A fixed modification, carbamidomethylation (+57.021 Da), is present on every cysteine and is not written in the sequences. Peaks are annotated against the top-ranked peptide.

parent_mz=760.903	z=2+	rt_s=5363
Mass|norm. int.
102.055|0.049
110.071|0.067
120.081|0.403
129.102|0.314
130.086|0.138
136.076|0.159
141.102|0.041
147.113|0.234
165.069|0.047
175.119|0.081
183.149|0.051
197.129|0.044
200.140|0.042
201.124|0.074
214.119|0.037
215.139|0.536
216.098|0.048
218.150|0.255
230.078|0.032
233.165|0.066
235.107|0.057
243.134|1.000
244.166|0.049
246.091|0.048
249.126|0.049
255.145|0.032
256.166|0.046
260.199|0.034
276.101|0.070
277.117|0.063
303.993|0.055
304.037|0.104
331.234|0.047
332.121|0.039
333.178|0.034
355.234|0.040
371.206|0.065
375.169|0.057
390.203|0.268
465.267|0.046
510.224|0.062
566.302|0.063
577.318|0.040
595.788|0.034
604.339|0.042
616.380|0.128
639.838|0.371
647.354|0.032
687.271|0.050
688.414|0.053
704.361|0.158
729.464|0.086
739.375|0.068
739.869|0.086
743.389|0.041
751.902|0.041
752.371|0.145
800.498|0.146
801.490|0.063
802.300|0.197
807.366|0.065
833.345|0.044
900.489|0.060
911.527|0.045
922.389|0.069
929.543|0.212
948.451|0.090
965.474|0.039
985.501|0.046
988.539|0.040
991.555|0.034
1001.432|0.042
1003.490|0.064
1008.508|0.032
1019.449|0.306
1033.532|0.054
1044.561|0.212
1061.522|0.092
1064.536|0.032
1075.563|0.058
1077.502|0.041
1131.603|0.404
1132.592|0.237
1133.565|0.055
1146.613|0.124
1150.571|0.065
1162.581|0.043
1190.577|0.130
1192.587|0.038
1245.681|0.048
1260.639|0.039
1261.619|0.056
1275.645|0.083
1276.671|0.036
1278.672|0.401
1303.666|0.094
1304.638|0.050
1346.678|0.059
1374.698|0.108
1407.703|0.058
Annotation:
y1 +K	147.113
y2 +A	218.150
y3 +I	331.234
y5 +RE	616.380
y6 +I	729.464
y7 +A	800.498
y8 +E	929.543
y9 +D	1044.561
y10 +S	1131.603
y10^2	566.302
y11 +F	1278.672
y11^2	639.838
y12 +E	1407.703
y12^2	704.361
b2 +LE	243.134
b3 +F	390.203
b9	1061.522
b10 +E	1190.577
b10^2	595.788
b11 +I	1303.666
b12 +A	1374.698
y1-H2O	129.102
y1-NH3	130.086
y2-H2O	200.140
y2-NH3	201.124
y8-H2O	911.527
a2	215.139
a9	1033.532
a10	1162.581
p-H2O^2	751.902
FS internal	235.107
EF-CO internal	249.126
EF internal	277.117
imm E	102.055
imm F	120.081
Peptide: LEFSDEAIREIAK
Chance of being right: 99%
Other candidates: none found
Mods: none
Matched intensity: 60%
From protein: ATP-dependent protease ATP-binding subunit (hslU, A0AAI8QFP7)
Position in protein: 365-377
Species: Helicobacter cinaedi
Observed mass: 1519.791 Da
Order not fixed by the main ion series: none

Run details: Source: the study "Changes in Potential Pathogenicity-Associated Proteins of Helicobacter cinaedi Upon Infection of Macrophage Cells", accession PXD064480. Origin (species): Helicobacter cinaedi CCUG 18818 = ATCC BAA-847. The digestion used trypsin. MS used: Q Exactive HF.